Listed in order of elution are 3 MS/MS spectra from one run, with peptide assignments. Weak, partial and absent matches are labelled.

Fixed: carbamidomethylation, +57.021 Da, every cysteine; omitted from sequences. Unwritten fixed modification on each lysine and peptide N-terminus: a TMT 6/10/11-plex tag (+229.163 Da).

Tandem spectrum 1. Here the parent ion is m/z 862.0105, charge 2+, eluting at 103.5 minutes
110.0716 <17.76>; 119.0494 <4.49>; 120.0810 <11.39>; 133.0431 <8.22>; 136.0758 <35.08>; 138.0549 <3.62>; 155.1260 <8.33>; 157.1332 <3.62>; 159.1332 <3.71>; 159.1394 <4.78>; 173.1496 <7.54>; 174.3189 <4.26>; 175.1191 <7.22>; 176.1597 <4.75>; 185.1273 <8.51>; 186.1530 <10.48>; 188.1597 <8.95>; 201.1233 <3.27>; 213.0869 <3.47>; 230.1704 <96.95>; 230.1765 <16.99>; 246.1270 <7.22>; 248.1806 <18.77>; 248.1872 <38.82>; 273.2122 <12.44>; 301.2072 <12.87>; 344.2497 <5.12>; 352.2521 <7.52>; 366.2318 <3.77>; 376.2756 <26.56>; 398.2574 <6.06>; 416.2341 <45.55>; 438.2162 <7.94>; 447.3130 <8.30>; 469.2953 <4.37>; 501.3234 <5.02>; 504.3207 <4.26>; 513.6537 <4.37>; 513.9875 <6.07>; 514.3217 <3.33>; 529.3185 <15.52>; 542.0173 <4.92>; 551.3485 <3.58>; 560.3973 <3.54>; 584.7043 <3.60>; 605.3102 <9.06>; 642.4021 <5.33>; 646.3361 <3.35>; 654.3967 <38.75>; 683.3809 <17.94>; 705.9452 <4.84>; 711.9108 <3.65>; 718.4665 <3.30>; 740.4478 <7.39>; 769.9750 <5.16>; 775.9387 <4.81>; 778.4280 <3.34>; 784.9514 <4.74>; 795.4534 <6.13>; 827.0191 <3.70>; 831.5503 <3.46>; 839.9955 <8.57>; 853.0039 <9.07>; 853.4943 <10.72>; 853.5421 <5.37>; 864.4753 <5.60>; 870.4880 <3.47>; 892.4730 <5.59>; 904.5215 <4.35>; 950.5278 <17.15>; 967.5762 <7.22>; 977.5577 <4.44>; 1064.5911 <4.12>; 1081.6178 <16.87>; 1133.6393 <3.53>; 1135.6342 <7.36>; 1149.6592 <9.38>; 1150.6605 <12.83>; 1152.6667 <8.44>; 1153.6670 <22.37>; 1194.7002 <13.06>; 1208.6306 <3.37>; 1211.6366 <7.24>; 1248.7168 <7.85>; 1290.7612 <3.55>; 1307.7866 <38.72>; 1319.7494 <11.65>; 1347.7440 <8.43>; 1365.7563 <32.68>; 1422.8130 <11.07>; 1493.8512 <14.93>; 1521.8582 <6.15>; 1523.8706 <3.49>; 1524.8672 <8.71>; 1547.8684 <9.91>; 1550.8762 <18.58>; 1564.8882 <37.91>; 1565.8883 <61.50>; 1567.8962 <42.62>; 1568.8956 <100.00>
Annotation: no assignments
First choice: unknown
Measured neutral mass: 1722.006 Da

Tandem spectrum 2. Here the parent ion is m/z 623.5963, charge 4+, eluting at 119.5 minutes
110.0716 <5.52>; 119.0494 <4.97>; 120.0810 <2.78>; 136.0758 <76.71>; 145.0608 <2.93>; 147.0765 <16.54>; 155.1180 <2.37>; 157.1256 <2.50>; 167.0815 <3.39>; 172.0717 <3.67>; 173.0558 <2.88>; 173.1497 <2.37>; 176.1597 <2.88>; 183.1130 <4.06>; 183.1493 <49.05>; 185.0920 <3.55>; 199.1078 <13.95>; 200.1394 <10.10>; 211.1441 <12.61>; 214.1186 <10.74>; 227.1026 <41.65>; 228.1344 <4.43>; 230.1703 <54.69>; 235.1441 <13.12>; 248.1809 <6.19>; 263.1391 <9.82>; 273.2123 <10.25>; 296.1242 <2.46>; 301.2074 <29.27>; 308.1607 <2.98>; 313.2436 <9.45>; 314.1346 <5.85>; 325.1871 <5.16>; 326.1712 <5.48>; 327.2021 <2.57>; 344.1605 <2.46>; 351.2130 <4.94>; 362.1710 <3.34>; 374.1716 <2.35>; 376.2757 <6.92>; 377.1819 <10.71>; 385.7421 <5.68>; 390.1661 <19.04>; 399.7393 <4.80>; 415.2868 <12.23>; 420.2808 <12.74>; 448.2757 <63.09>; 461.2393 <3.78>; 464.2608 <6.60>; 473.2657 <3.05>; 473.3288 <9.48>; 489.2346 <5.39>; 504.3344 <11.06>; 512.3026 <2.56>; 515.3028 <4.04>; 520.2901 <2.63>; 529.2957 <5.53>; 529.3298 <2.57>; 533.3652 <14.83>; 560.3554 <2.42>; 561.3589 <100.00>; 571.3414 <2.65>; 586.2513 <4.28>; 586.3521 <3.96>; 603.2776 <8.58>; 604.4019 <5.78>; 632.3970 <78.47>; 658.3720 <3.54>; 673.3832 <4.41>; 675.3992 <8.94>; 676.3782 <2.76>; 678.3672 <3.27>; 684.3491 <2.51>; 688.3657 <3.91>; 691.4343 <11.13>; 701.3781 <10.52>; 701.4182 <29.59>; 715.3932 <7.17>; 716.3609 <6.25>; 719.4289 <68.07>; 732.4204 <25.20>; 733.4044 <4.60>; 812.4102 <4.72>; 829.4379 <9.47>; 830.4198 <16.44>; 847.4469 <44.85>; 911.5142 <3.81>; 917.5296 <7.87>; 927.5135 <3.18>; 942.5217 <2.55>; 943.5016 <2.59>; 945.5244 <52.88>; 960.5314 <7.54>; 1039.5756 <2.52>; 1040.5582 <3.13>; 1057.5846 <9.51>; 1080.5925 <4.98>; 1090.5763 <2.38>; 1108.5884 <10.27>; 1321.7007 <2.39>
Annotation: y1 +Q (147.0765), y2 +K (504.3344), y4 +NG (675.3992), y5 +G (732.4204), y6 +N(deam) (847.4469), y7 +I (960.5314), y8 +P (1057.5846), y8++ (529.2957), b1 +A (301.2074), b2 +F (448.2757), b3 +L (561.3589), b4 +A (632.3970), b5 +S (719.4289), b7 +PE (945.5244), b8 +Y (1108.5884), b10 +VN (1321.7007), y4-NH3 (658.3720), y5-NH3 (715.3932), y6-NH3 (830.4198), y7-NH3 (943.5016), y8-NH3 (1040.5582), y13-H2O++ (829.4379), b5-H2O (701.4182), b7-H2O (927.5135), b8-H2O (1090.5763), a1 (273.2123), a2 (420.2808), a3 (533.3652), a4 (604.4019), a5 (691.4343), a7 (917.5296), a8 (1080.5925), internal N(deam)G-CO (145.0608), internal SP-H2O (167.0815), internal GN (172.0717), internal N(deam)G (173.0558), internal LP-CO (183.1493), internal SP (185.0920), internal PE-CO (199.1078), internal NL-CO (200.1394), internal LP (211.1441), internal VN (214.1186), internal PE (227.1026), internal NL (228.1344), internal YV-CO (235.1441), internal YV (263.1391), internal SPE-H2O (296.1242), internal SPE (314.1346), internal NLP (325.1871), internal PIN(deam) (326.1712), internal VNL (327.2021), internal YVN (377.1819), internal PEY (390.1661), internal GK (415.2868), internal PEYV (489.2346), internal NGK (529.3298), internal GNGK (586.3521), internal PEYVN (603.2776), internal PEYVNL (716.3609), immonium F (120.0810), immonium Y (136.0758), intact tag (230.1703)
First choice: AFLASPEYVNLPIN(deam)GNGKQ (confidence 95%)
Mods: deamidation on N14; Bonds covered: 15 of 18; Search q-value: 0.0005; Organism: Homo sapiens; Measured neutral mass: 2490.356 Da

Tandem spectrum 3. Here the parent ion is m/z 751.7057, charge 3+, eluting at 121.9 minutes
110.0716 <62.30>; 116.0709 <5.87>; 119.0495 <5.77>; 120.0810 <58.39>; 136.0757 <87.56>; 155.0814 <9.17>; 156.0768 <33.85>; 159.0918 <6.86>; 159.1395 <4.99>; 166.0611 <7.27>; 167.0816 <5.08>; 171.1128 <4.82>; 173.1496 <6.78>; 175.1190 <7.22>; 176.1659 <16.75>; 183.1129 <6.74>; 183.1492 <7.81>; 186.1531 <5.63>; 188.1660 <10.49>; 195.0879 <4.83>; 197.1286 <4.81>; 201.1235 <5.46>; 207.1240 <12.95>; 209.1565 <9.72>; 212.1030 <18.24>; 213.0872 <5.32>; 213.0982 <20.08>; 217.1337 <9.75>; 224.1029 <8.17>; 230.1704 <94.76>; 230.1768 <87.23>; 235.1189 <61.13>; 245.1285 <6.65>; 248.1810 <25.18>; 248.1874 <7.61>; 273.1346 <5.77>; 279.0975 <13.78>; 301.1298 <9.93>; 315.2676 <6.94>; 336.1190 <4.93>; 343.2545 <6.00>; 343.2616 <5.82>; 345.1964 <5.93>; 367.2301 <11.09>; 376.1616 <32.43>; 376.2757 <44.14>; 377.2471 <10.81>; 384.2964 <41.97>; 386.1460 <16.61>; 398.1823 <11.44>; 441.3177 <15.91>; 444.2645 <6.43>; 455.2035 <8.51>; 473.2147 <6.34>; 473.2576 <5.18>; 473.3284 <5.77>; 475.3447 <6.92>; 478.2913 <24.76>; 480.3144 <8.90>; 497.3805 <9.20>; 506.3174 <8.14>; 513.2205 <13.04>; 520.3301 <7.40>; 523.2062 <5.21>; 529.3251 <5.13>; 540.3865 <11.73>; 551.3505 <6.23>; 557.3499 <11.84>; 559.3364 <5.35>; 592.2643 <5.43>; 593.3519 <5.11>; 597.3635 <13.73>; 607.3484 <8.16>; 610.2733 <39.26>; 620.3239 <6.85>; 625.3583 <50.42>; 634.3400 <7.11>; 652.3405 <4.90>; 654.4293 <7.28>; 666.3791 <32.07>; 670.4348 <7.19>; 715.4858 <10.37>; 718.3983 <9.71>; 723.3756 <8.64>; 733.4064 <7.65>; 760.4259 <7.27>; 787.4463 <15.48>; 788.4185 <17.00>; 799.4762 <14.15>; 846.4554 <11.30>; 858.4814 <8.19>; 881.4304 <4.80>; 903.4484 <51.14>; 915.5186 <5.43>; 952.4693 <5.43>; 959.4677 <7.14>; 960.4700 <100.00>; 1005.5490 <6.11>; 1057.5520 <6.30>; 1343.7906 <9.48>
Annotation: y1 +H (156.0768), y2 +G (213.0982), y3 +Y (376.1616), y4 +H (513.2205), y5 +P (610.2733), y8 +TGL (881.4304), y9 +A (952.4693), b2 +FT (478.2913), b3 +F (625.3583), b4 +Y (788.4185), b5 +D (903.4484), b6 +G (960.4700), y2-H2O (195.0879), b3-H2O (607.3484), a3 (597.3635), a4 (760.4259), internal YDG (336.1190), internal PHY (398.1823), internal PHYG (455.2035), immonium H (110.0716), immonium F (120.0810), immonium Y (136.0757), intact tag (230.1704)
First choice: FTFYDGPPFATGLPHYGH (confidence 99%)
Mods: only the fixed ones; Bonds covered: 12 of 17; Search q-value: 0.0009; Organism: Homo sapiens; Measured neutral mass: 2252.095 Da

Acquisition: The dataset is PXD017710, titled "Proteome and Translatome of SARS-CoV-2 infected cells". The sample comes from Homo sapiens. Experimental condition: run type: fraction series; material: cells; fraction: 6. Proteolysis was carried out with trypsin. How were the spectra acquired? On Q Exactive HF, using HCD.